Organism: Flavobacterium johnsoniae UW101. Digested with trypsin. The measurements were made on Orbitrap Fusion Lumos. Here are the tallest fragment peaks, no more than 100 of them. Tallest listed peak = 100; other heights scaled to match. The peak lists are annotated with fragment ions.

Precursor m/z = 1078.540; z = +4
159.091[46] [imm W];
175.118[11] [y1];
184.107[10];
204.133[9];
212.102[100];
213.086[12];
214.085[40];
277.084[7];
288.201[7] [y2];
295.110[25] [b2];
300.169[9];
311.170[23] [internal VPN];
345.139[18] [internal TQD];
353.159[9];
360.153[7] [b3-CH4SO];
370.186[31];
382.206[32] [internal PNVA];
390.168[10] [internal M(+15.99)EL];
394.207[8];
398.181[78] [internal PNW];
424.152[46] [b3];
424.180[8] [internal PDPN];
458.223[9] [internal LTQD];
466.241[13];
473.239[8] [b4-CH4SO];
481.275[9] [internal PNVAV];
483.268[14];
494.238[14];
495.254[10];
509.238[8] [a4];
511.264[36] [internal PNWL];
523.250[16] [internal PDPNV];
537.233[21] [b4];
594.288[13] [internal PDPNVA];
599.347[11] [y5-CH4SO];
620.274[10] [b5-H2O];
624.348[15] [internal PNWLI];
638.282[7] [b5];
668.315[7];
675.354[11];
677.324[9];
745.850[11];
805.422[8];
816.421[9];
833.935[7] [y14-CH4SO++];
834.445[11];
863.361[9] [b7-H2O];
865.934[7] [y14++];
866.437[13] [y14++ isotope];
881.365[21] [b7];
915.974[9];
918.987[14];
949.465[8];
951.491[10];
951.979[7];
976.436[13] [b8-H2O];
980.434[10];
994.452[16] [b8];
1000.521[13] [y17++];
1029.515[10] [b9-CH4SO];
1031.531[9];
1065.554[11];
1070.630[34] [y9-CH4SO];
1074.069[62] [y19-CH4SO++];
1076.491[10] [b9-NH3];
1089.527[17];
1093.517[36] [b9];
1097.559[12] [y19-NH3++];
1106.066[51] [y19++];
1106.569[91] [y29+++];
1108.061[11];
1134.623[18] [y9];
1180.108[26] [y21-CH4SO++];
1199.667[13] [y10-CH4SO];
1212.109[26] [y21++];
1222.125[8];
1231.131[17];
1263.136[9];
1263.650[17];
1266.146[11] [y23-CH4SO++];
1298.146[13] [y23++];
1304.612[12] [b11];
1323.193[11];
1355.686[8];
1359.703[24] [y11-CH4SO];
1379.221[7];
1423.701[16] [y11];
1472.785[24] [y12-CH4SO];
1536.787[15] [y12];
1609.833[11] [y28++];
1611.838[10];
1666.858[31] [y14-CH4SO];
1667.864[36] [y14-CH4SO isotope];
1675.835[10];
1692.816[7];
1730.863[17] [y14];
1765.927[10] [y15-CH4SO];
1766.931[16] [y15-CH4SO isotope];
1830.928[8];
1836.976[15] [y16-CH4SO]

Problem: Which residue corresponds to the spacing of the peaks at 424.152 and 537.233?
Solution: The residue mass of leucine or isoleucine (L/I) is 113.084, which matches the gap of 113.081.

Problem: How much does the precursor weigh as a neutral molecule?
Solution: Applying (m/z − 1.00728) × 4 yields 4310.131 Da.

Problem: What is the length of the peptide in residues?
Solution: 37 residues in total.

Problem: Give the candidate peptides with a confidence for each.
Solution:
* FM(+15.99)ELTQDIVPNWLIATPDPNVAVGHLC(+57.02)EPFKVEM(+15.99)VIR, 0.99